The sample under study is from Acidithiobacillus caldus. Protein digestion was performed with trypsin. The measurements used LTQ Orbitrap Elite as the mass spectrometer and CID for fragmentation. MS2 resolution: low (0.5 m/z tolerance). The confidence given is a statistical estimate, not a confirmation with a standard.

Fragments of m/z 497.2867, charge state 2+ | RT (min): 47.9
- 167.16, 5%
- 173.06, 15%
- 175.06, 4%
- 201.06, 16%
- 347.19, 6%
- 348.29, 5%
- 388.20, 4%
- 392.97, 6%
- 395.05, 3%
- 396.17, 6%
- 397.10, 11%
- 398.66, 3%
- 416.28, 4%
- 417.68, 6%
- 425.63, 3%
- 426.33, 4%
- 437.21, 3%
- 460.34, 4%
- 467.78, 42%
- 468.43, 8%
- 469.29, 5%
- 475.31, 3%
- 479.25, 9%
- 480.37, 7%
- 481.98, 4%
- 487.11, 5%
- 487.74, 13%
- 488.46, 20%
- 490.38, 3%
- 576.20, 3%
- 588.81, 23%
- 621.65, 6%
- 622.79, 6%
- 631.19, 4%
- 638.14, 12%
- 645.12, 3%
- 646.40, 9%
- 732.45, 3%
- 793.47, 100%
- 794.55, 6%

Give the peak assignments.
y3 (347.19), y4 (460.34), y6 (646.40), y7 (793.47), y7++ (397.10), b2 (201.06), a2 (173.06), parent-H2O++ (488.46), y7 iso1 (794.55)

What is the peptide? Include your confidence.
TVFSVLAEK, 0.95